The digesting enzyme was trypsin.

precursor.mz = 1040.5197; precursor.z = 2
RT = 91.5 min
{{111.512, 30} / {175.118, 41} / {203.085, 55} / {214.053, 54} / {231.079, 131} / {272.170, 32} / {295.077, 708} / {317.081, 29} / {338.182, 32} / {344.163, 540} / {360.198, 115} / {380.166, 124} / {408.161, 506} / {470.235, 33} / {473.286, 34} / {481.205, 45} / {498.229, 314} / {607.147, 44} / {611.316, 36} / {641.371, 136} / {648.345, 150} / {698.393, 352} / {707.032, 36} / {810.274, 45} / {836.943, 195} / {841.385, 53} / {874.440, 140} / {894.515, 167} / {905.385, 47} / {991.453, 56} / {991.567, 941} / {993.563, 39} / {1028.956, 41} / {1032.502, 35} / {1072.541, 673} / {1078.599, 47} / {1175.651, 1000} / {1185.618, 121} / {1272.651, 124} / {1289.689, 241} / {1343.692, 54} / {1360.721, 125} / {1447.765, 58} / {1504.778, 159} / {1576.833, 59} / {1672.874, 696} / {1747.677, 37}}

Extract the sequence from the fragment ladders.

With a charge of 2+, the precursor at m/z 1040.5197 amounts to 2079.025 Da as a neutral molecule.

y ions in order from the C-terminus, measured from water plus a proton (19.018):
y1 175.118: +156.100 = R
y3 360.198: +185.080 = possibly A + N, or G + Q
y4 473.286: +113.088 = L/I
y6 641.371: +168.085 = possibly A + P
y7 698.393: +57.022 = G
y9 894.515: +196.122 = possibly P + V
y10 991.567: +97.052 = P
y11 1078.599: +87.032 = S
y12 1175.651: +97.052 = P
y13 1289.689: +114.038 = N
y14 1360.721: +71.032 = A
y15 1447.765: +87.044 = S
y16 1504.778: +57.013 = G
y18 1672.874: +168.096 = possibly A + P
Delta mass, final y ion to intact peptide (MH+): 407.16 = a stretch that the mass alone does not identify

b-ion ladder, read starting at the N-terminus, from a single proton (1.007):
b2 295.077: +294.070 = maybe M(+15.99) + M(+15.99)
b3 408.161: +113.084 = L/I
b 905.385: +497.224 = a stretch that the mass alone does not identify

Putting the steps together: [gap 294.070]L[gap 168.096]GSANPSP[gap 196.122]G[gap 168.085]L[gap 185.080]R. This is not a full sequence. Leu and Ile weigh the same, so both are written L.

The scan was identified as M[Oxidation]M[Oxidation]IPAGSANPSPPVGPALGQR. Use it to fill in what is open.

Gap 294.070 -> M[Oxidation]M[Oxidation] (294.071)
Gap 168.096 -> PA (168.090)
Gap 196.122 -> PV (196.121)
Gap 168.085 -> PA (168.090)
Gap 185.080 -> GQ (185.080)
Its calculated mass is 2079.024 Da, and the precursor gives 2079.025.

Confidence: 99%
Assignments:
  175.118 y1 +R
  360.198 y3 +GQ
  473.286 y4 +L
  641.371 y6 +PA
  698.393 y7 +G
  894.515 y9 +PV
  991.567 y10 +P
  1078.599 y11 +S
  1175.651 y12 +P
  1289.689 y13 +N
  1360.721 y14 +A
  1447.765 y15 +S
  1504.778 y16 +G
  1672.874 y18 +PA
  836.943 y18++
  295.077 b2 +M[Oxidation]M[Oxidation]
  408.161 b3 +I
  905.385 b9
  1343.692 y14-NH3
  231.079 b2-CH4SO
  344.163 b3-CH4SO
  841.385 b9-CH4SO
  380.166 a3
  498.229 int. PAGSAN